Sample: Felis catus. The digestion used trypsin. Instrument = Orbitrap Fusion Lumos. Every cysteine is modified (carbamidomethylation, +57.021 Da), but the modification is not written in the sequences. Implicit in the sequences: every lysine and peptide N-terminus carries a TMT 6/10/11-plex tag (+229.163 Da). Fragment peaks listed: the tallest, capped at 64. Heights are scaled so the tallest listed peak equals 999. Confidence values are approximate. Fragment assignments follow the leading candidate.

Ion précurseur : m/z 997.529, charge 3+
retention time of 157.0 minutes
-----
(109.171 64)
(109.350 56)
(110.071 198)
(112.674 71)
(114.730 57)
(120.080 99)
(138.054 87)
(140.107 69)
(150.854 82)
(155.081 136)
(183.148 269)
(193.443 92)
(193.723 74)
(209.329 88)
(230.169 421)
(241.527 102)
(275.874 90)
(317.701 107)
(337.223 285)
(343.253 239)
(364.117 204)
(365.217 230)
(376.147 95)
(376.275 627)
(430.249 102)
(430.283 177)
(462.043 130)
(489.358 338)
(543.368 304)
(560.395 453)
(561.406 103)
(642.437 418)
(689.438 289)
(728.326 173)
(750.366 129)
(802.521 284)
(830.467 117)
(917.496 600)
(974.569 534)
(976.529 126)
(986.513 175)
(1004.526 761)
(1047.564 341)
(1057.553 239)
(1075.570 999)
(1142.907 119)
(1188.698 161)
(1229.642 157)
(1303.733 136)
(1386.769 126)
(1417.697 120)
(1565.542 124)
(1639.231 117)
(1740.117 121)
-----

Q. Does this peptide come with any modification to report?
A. Yes, modified as follows: oxidation on M14.

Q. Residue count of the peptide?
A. The peptide is 24 residues long.

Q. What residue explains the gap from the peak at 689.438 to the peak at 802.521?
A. The spacing comes out at 113.083. That corresponds to leucine or isoleucine (L/I), residue mass 113.084.

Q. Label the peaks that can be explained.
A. internal-PG 155.081; cleaved tag 230.169; b1+ 343.253; internal-TM(ox)D 364.117; internal-PGPI 365.217; y1+ 376.275; b2+ 430.283; y2+ 489.358; b3+ 543.368; y3+ 560.395; b4+ 642.437; y4+ 689.438; y5+ 802.521; b6+ 917.496; y7+ 974.569; a7+ 976.529; b7-H2O+ 986.513; b7+ 1004.526; a8+ 1047.564; b8-H2O+ 1057.553; b8+ 1075.570; y9+ 1188.698; b10+ 1229.642; y10+ 1303.733; y11-CH4SO+ 1386.769

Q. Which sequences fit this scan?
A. LSLVCDSAPGPITM(ox)DLTGDLEALK
Estimated confidence: 0.99

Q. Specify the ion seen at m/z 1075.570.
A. The ion b8+ accounts for m/z 1075.570: the first 8 residues (LSLVCDSA), charge 1+.

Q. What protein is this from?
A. Rho GDP dissociation inhibitor beta (ARHGDIB, A0ABI7ZW65), residues 110 to 133.